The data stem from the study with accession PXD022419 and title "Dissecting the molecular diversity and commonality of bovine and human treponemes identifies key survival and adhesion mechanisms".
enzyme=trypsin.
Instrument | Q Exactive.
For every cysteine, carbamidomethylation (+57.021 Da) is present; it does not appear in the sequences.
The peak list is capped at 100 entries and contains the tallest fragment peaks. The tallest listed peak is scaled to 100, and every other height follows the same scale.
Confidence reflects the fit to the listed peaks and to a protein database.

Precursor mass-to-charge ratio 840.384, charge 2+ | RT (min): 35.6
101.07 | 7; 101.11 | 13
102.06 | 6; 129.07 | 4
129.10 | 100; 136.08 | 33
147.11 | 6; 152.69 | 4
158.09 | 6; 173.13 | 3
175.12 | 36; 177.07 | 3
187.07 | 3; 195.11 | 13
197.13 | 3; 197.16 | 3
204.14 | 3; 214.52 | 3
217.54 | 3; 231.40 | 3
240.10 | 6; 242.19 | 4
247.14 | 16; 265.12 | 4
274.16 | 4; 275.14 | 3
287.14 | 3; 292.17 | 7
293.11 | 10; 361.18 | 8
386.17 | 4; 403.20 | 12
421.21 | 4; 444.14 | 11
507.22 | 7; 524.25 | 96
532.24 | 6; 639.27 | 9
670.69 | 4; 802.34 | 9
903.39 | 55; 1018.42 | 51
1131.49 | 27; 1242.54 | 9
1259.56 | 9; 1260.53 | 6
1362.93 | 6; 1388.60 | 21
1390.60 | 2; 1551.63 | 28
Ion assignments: 175.12 is y1 +R | 361.18 is y3 +GE | 524.25 is y4 +Y | 639.27 is y5 +D | 802.34 is y6 +Y | 903.39 is y7 +T | 1018.42 is y8 +D | 1131.49 is y9 +L | 1259.56 is y10 +Q | 1388.60 is y11 +E | 292.17 is b2 +KY | 421.21 is b3 +E | 158.09 is y1-NH3 | 287.14 is y2-NH3 | 507.22 is y4-NH3 | 1242.54 is y10-NH3 | 274.16 is b2-H2O | 275.14 is b2-NH3 | 403.20 is b3-H2O | 532.24 is b4-NH3 | 101.11 is a1 | 187.07 is internal GE | 265.12 is internal TY | 293.11 is internal YE | 101.07 is immonium Q | 102.06 is immonium E | 136.08 is immonium Y
Top hit: KYEQLDTYDYGER
Match probability: 99%
Mods: none | Chemical formula: C74H106N18O27 | Calculated mass: 1678.7475 Da | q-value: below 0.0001 | Protein match: Probable queuosine precursor transporter (HMPREF9195_00878, A0AA87NTU5) | Observed mass: 1678.753 Da